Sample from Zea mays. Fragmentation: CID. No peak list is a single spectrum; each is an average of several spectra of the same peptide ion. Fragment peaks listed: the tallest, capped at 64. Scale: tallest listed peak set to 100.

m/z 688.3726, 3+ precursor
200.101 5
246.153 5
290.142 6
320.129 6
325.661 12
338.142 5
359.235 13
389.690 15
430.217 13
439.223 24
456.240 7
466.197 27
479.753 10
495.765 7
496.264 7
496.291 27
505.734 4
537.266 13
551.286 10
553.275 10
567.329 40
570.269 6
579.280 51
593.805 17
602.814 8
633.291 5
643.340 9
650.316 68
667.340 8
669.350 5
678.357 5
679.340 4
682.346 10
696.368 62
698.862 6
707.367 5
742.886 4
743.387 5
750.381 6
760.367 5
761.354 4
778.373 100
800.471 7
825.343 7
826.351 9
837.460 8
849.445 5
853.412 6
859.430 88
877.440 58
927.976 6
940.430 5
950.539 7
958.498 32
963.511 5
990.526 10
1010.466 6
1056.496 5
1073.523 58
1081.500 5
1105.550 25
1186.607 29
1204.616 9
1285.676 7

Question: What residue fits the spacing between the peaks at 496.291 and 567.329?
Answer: The gap is 71.038, which matches alanine (A), residue mass 71.037.

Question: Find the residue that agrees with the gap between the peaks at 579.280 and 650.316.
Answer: Observed 71.036, residue mass 71.037, matched to alanine (A).

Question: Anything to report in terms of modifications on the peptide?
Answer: No, none to report.

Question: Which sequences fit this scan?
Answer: HAEQLAKVLDVYEAHLAR
Est. probability: 0.99

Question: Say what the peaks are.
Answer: y2 at 246.153 | b5^2+ at 290.142 | b3-H2O at 320.129 | b6^2+ at 325.661 | b3 at 338.142 | y3 at 359.235 | y7^2+ at 430.217 | b4 at 466.197 | y8^2+ at 479.753 | y4 at 496.291 | y9^2+ at 537.266 | a5 at 551.286 | y5 at 567.329 | b5 at 579.280 | y10^2+ at 593.805 | b6-NH3 at 633.291 | y11^2+ at 643.340 | b6 at 650.316 | y6-H2O at 678.357 | y6-NH3 at 679.340 | y6 at 696.368 | y7 at 859.430 | y8 at 958.498 | y17^2+ at 963.511 | y9-NH3 at 1056.496 | y9 at 1073.523 | y10 at 1186.607 | y11 at 1285.676

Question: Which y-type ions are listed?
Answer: y2, y3, y4, y5, y6, y7, y8, y9, y10, y11 and y17.

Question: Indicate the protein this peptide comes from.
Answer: Glutathione S-transferase 3 (GST3, P04907), residues 136 to 153.

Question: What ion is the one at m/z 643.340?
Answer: m/z: 643.340 | Ion: y11^2+ | Description: the last 11 residues (VLDVYEAHLAR), charge 2+

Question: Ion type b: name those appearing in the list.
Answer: b3, b4, b5 and b6.